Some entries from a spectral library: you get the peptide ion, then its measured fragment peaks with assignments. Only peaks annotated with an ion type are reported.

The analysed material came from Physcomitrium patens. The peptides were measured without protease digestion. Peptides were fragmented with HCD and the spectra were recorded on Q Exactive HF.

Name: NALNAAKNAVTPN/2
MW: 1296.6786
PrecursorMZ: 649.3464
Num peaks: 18
133.06 4 y1
158.09 4 a2
186.09 8 b2
199.11 3 int. TP
213.09 7 y2-NH3
230.11 100 y2
299.17 9 b3
331.16 21 y3
484.25 5 b5
538.26 3 b6-NH3
555.29 5 b6
797.43 3 b8
868.47 6 b9
950.51 4 b10-NH3
967.53 10 b10
999.52 7 y10
1050.57 8 b11-H2O
1068.58 24 b11
Probability correct: 99%